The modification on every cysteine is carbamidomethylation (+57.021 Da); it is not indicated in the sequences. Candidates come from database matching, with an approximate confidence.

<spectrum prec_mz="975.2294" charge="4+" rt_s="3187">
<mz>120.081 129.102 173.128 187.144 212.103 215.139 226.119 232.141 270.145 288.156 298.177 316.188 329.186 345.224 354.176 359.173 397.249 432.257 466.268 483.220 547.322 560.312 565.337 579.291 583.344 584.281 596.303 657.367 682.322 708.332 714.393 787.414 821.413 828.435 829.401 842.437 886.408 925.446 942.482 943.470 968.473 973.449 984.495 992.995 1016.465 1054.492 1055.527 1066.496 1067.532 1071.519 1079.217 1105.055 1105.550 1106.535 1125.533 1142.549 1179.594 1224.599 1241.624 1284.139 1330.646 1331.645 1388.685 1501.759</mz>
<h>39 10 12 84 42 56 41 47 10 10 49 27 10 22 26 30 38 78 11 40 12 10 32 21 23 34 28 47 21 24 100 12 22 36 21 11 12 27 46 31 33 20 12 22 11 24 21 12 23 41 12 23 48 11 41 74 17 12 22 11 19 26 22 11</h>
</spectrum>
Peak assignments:
y2 232.141
y3 345.224
y4 432.257
y6 560.312
y7 657.367
y7 2+ 329.186
y8 714.393
y9 828.435
y10 942.482
y11 1071.519
y12 1142.549
y13 1241.624
y14 1388.685
y15 1501.759
y19 2+ 992.995
y21 2+ 1105.550
b2 215.139
b3 316.188
b8 787.414
b13 1330.646
y10-NH3 925.446
y11-NH3 1054.492
y12-NH3 1125.533
y13-NH3 1224.599
y19-NH3 2+ 984.495
b3-H2O 298.177
b4-H2O 397.249
b6-H2O 583.344
a2 187.144
internal PN 212.103
internal PQ 226.119
internal TVS-H2O 270.145
internal TVS 288.156
internal PNF 359.173
internal QPQ(+0.98)Q 483.220
internal PNFPQ 584.281
imm(F) 120.081
b13 isotope 1331.645
Candidate: TITVSVADVNDNTPNFPQPQ(+0.98)QELFVAENNGPGASLGR, 35% / TITVSVADVNDNTPNFPQPQQ(+0.98)ELFVAENNGPGASLGR, 30% / TITVSVADVN(+0.98)DNTPNFPQPQQELFVAENNGPGASLGR, 10% / TITVSVADVNDN(+0.98)TPNFPQPQQELFVAENNGPGASLGR, 10%
From protein: Protocadherin alpha-C1 (PCDHAC1, Q9H158); Location: 430-466; Organism: Homo sapiens

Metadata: The sample comes from Homo sapiens. Protease used: trypsin. Tandem mass spectra were obtained by HCD.